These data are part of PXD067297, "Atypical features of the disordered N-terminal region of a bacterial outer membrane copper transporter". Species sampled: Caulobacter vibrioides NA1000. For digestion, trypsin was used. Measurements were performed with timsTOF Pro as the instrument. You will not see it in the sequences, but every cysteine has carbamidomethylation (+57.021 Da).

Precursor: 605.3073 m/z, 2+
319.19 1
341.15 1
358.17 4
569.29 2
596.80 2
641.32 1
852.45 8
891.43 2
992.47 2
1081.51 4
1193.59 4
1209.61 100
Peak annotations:
  319.19 y3
  569.29 y5
  852.45 y8
  1081.51 y11
  358.17 b4
  641.32 b7
  891.43 b9
  992.47 b10
  341.15 b4-NH3
  596.80 precursor-NH3^2
  1209.61 precursor
Suggested sequence: KGGDPSVSYTAK
Probability: 0.90
Competing matches: none
Elemental formula: C52H84N14O19
Calculated monoisotopic mass: 1208.6037 Da
Explained intensity: 97%
Bond coverage: 5 of 11
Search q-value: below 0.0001
From protein: Phosphoribosyl-ATP pyrophosphatase (hisE, B8GW16)
Species: Caulobacter vibrioides
Observed mass: 1208.600 Da
Order taken from the database: G2-D4, P5-V7, S8-Y9, A11-K12